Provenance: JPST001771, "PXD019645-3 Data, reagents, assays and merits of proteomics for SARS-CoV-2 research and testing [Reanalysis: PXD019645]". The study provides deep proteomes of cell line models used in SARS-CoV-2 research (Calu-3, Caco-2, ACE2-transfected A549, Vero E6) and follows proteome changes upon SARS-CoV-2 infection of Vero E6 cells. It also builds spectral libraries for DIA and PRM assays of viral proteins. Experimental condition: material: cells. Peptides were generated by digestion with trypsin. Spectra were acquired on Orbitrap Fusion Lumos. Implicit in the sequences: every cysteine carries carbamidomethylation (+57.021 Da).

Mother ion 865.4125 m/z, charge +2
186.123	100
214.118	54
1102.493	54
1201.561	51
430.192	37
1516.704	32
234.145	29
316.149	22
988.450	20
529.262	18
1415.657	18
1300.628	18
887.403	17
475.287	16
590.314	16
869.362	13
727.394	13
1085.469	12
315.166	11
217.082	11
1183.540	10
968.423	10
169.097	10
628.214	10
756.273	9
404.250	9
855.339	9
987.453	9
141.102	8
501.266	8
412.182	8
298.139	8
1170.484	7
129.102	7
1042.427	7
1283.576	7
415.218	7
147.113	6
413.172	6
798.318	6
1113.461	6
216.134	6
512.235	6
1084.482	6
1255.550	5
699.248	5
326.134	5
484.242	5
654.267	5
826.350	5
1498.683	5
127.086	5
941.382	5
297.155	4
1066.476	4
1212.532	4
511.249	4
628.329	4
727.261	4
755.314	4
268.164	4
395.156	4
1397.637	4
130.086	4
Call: NVTDVVNTCHDAGISK
Certainty: 99%
Alternatives: none in contention
Mods: only the fixed ones | Chemical formula: C70H116N22O27S | Calculated monoisotopic mass: 1728.8101 Da | Mass error: +0.2 ppm | Bonds covered: 12 of 15 | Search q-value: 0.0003
Fragment matches: {"a2": 186.123, "b2": 214.118, "y10": 1102.493, "y11": 1201.561, "b4": 430.192, "y14": 1516.704, "y2": 234.145, "int. VTD": 316.149, "y9": 988.450, "b5": 529.262, "y13": 1415.657, "y12": 1300.628, "y8": 887.403, "y5": 475.287, "y6": 590.314, "y10-NH3": 1085.469, "b3": 315.166, "int. TD": 217.082, "y11-H2O": 1183.540, "y4": 404.250, "a5": 501.266, "b4-H2O": 412.182, "b3-NH3": 298.139, "y1-H2O": 129.102, "int. VTDV": 415.218, "y1": 147.113, "y2-H2O": 216.134, "b5-NH3": 512.235, "y10-H2O": 1084.482, "y14-H2O": 1498.683, "b3-H2O": 297.155, "b5-H2O": 511.249, "b6": 628.329, "y13-H2O": 1397.637, "y1-NH3": 130.086}